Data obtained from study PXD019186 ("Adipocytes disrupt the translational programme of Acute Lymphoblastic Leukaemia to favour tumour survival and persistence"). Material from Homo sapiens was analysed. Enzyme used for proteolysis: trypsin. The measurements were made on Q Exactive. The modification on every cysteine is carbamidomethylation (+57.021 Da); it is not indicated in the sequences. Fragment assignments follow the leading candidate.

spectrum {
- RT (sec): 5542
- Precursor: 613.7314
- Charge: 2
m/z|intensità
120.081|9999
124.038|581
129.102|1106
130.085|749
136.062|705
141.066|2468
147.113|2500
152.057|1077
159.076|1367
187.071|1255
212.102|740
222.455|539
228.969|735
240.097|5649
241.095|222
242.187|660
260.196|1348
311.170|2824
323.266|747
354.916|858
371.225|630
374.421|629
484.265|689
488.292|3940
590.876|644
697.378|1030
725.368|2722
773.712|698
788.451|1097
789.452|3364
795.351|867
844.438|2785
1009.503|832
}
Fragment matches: 147.113 -> y1+ +K; 260.196 -> y2+ +L; 488.292 -> y4+ +PM; 187.071 -> b2+ +GE; 129.102 -> y1-H2O+; 130.085 -> y1-NH3+; 242.187 -> y2-H2O+; 795.351 -> y7-H3PO4+; 159.076 -> a2+; 120.081 -> imm(F)
Sequences that fit: {"GEFS(ph)AS(ph)PMLK": "99%"}
Chemical formula: C47H77N11O21P2S; Precursor error: -0.7 ppm; Cleavages seen: 4 of 9; Protein match: Serine/arginine repetitive matrix protein 2 (SRRM2, Q9UQ35); Location: 1119-1128; Protein's organism: Homo sapiens; Order taken from the database: G1-E2, F3-S6, P7-M8